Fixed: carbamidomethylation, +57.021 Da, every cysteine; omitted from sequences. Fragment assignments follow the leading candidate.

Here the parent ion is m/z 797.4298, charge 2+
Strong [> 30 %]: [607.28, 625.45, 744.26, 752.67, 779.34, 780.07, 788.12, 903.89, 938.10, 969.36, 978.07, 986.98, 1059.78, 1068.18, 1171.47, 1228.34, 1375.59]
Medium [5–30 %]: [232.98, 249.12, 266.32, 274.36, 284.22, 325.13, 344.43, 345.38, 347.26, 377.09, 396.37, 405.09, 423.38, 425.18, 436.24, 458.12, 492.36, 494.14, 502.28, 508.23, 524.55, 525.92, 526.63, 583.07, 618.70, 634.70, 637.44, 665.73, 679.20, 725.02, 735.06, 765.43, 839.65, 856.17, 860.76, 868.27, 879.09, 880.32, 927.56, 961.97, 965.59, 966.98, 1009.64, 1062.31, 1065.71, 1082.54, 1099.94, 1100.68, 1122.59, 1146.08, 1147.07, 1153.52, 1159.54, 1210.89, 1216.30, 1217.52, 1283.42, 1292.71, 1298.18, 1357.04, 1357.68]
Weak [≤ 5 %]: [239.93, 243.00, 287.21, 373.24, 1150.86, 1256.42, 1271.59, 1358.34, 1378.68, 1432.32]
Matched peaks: 494.14 is y5; 607.28 is y6 +L; 868.27 is y8 +NF; 969.36 is y9 +T; 1068.18 is y10 +V; 284.22 is b2 +[Acetyl]-LK; 625.45 is b5 +EIV; 1100.68 is b9; 1171.47 is b10 +A; 1228.34 is b11 +G; 1375.59 is b12 +F; 405.09 is y4-H2O; 1292.71 is y12-H2O; 508.23 is b4-H2O; 1082.54 is b9-H2O; 1153.52 is b10-H2O; 1357.68 is b12-H2O; 788.12 is prec-H2O 2+
Peptide call: [Acetyl]-LKEIVTNFLAGFEA
How sure: very likely
Chemical formula: C75H116N16O22; Calculated monoisotopic mass: 1592.8450 Da; Precursor mass error: +0.0 ppm; Intensity explained: 40%; Backbone bonds with an ion: 9 of 13; Source protein: ATP synthase F(1) complex subunit alpha, mitochondrial (ATP5F1A, P25705); Residues: 540-553; Neutral mass: 1592.845 Da

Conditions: The sample under study is from Homo sapiens. Sample conditions: strain: MCF-7; material: cells; extract: immunoprecipitate, in-gel trypsin digest. Digestion was done with trypsin. Fragment tolerance: 0.5 m/z.